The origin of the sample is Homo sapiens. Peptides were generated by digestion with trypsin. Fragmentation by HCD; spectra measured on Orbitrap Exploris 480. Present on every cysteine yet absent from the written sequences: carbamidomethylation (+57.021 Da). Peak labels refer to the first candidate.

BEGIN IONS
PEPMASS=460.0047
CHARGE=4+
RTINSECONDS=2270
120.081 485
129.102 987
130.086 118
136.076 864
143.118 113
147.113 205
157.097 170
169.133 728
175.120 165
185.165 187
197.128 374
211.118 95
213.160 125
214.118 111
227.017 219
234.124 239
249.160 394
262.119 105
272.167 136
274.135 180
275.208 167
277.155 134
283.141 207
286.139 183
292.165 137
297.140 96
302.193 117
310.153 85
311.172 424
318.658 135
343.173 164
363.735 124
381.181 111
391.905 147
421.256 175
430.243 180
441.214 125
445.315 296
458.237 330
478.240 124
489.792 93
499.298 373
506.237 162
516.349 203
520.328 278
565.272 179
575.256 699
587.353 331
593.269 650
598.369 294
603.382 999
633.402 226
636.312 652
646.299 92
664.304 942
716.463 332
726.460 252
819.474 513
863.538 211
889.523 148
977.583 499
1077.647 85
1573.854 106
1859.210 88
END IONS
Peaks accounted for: 147.113 y1 | 275.208 y2 | 445.315 y4 | 516.349 y5 | 603.382 y6 | 302.193 y6²⁺ | 716.463 y7 | 863.538 y8 | 977.583 y9 | 587.353 y11²⁺ | 391.905 y11³⁺ | 343.173 b3 | 506.237 b4 | 593.269 b5 | 297.140 b5²⁺ | 664.304 b6 | 381.181 b7²⁺ | 129.102 y1-H2O | 130.086 y1-NH3 | 211.118 b2-NH3 | 575.256 b5-H2O | 646.299 b6-H2O | 478.240 a4 | 565.272 a5 | 636.312 a6 | 169.133 int. PV-CO | 197.128 int. PV | 214.118 int. VN | 234.124 int. NF-CO | 262.119 int. NF | 311.172 int. PVN | 458.237 int. PVNF | 120.081 Imm-F | 136.076 Imm-Y
Putative IDs:
- ARDYSAPVNFISAGLKK: very high, 99%
Theoretical neutral mass: 1835.9894 Da | Precursor mass error: +0.2 ppm | Matched intensity: 68% | Bond coverage: 13 of 16 | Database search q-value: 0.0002 | Species: Homo sapiens | Stretches of unproven order: A1-D3, G14-L15